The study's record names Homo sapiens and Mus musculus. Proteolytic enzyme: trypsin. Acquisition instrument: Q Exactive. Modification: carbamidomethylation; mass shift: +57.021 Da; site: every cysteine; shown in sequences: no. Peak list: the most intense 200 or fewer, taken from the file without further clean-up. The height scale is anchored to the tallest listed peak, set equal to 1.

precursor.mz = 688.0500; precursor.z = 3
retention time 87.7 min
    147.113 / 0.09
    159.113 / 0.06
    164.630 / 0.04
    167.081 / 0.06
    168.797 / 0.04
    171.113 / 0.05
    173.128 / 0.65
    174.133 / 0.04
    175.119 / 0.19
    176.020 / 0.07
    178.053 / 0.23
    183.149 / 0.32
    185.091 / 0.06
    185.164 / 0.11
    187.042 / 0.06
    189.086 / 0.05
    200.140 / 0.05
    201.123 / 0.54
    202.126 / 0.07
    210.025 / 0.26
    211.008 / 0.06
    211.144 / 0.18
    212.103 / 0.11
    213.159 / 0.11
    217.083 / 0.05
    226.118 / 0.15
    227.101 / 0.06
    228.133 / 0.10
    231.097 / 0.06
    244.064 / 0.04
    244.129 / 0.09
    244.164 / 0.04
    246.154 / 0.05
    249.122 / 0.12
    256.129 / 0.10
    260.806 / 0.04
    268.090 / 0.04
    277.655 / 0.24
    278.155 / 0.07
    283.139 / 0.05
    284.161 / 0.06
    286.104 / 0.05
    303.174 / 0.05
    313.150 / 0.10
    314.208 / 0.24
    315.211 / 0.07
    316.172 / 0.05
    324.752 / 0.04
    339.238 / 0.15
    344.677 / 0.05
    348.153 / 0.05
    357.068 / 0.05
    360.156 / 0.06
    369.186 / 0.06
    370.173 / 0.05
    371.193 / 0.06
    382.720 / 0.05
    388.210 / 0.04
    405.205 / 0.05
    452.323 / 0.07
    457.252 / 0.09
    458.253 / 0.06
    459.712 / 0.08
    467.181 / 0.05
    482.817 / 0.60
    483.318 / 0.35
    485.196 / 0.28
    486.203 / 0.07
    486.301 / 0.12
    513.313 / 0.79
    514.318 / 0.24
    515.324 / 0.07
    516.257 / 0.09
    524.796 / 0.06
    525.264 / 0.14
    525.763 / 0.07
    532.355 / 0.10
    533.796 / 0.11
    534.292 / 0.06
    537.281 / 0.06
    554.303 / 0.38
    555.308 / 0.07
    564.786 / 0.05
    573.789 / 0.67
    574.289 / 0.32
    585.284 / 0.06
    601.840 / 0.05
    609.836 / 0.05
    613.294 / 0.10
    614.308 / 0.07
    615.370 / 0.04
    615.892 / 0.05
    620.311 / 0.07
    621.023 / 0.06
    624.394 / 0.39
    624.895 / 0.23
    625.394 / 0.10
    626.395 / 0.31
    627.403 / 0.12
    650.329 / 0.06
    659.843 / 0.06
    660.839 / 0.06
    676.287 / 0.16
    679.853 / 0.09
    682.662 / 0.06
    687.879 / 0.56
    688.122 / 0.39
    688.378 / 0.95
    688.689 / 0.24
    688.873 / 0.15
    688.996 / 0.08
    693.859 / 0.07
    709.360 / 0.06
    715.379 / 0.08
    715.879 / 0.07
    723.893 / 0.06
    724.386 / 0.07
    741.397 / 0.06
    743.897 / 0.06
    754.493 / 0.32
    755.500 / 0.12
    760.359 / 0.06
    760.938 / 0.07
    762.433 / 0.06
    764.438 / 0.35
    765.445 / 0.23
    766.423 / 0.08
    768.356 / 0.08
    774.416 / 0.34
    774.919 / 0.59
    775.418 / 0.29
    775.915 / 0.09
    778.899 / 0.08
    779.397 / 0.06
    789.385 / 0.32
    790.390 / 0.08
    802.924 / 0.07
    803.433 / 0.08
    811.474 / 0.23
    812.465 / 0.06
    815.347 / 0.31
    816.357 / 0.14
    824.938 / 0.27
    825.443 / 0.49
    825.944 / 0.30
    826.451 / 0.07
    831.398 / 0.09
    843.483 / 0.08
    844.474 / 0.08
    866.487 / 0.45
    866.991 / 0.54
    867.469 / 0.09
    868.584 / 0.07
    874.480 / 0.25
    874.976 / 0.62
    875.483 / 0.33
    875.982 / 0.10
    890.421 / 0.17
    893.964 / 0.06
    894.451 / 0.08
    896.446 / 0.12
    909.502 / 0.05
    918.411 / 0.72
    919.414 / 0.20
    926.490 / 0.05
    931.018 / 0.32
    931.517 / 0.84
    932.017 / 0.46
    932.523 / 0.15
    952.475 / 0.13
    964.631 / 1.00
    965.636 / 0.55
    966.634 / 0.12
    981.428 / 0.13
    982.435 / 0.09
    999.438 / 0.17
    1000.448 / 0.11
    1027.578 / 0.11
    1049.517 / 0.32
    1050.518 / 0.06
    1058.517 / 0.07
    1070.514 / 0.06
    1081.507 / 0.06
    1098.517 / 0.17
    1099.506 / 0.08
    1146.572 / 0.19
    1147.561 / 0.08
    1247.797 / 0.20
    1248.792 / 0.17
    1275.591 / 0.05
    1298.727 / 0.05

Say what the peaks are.
  175.119 y1
  303.174 y2
  513.313 y4
  626.395 y5
  754.493 y6
  964.631 y8
  482.817 y8(2+)
  532.355 y9(2+)
  1247.797 y11
  624.394 y11(2+)
  760.938 y14(2+)
  866.487 y16(2+)
  613.294 b6
  815.347 b8
  999.438 b10
  1098.517 b11
  313.150 b3-H2O
  981.428 b10-H2O
  1070.514 a11
  283.139 PNA internal
  284.161 PSV internal
  339.238 PLK internal
  370.173 PNAS internal
  452.323 PLKI internal
  485.196 PNASD internal
  483.318 y8(2+) iso1
  486.203 PNASD internal iso1
  514.318 y4 iso1
  515.324 y4 iso2
  624.895 y11(2+) iso1
  625.394 y11(2+) iso2
  627.403 y5 iso1
  755.500 y6 iso1
  816.357 b8 iso1
  866.991 y16(2+) iso1
  965.636 y8 iso1
  966.634 y8 iso2
  982.435 b10-H2O iso1
  1000.448 b10 iso1
  1248.792 y11 iso1

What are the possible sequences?
1. SDKPNASDPSVPLKIPLQR | confident